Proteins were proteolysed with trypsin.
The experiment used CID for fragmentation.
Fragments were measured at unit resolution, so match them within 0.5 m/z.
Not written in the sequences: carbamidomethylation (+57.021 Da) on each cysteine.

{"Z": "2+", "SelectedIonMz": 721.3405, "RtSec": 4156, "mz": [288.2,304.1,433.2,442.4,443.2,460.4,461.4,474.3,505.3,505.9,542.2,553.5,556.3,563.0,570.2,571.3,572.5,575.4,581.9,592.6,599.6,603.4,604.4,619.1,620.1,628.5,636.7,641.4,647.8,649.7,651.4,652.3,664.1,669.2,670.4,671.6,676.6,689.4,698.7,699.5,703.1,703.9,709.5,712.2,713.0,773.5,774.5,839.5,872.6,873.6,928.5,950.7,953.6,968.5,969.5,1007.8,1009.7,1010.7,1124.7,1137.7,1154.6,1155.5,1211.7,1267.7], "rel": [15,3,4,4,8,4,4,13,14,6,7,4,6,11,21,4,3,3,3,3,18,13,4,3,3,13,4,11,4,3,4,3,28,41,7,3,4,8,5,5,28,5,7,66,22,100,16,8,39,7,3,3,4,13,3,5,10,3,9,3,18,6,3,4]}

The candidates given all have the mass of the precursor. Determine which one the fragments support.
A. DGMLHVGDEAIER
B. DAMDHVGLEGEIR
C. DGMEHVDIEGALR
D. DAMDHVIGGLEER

The answer is DAMDHVGLEGEIR, option B. Matches (b and y ions) = 4 for A, 18 for B, 13 for C and 15 for D.

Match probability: 99%
Fragment matches:
mz,ion
773.5,y7
712.2,p-H2O²⁺
669.2,b6
872.6,y8
664.1,y12²⁺
570.2,b5
1154.6,b11
774.5,y7 13C
288.2,y2
505.3,y9²⁺
628.5,y11²⁺
474.3,y4
603.4,y5
968.5,b9
563.0,y10²⁺
1009.7,y9
1124.7,y10
839.5,b8
873.6,y8 13C
542.2,a5
670.4,b6 13C
1155.5,b11 13C
699.5,y6-NH3
1267.7,b12
571.3,b5 13C
433.2,b4
604.4,y5 13C
651.4,b6-H2O
969.5,b9 13C
1010.7,y9 13C